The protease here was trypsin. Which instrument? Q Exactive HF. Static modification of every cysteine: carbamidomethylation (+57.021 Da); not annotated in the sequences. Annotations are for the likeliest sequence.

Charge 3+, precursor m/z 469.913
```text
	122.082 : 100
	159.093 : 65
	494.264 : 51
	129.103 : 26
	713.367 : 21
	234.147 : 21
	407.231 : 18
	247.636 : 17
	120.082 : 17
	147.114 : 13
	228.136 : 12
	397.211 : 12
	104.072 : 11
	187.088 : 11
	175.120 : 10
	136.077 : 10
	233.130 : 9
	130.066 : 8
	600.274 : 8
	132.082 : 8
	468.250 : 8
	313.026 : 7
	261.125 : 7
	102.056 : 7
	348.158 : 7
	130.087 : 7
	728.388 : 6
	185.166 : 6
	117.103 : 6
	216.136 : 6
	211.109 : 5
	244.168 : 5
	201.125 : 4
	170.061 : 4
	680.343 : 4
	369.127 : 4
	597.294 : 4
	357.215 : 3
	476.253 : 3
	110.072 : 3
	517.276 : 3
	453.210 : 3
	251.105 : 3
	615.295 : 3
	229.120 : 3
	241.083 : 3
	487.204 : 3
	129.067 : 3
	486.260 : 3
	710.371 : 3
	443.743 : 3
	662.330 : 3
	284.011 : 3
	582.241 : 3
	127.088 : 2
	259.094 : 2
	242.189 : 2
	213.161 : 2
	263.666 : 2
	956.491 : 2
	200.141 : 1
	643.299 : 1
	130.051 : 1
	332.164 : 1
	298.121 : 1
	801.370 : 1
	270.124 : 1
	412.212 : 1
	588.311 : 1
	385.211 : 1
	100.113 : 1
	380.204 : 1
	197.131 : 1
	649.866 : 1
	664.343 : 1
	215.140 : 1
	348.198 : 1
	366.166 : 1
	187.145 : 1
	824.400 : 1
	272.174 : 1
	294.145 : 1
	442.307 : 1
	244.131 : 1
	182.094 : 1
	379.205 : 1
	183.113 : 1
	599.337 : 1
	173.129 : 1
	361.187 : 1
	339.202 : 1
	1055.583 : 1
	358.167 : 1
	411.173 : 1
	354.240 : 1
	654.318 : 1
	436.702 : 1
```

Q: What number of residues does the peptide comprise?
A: Peptide length = 11 residues.

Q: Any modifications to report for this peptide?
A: Nope.

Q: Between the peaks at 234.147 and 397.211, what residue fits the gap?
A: It works out to 163.064, which fits tyrosine (Y) (residue mass 163.063).

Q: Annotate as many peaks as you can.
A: immonium E (102.056), y1-18 (129.103), y1-17 (130.087), immonium Y (136.077), y1 (147.114), immonium W (159.093), y2-18 (216.136), y2 (234.147), b2 (242.189), y4^2+ (247.636), y5-17^2+ (332.164), b3-18 (339.202), int(PYS) (348.158), b3 (357.215), y3 (397.211), y4-18 (476.253), int(KDLE) (486.260), int(DLEE) (487.204), y4 (494.264), y5-18 (662.330), y5 (680.343), b6-18 (710.371), b6 (728.388)

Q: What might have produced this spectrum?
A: LKDLEEWPYSK (almost certain)

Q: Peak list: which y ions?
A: y1, y2, y3, y4 and y5.

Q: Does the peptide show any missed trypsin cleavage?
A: Missed cleavages: 1; C-terminal to K2.

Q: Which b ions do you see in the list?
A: b2, b3 and b6.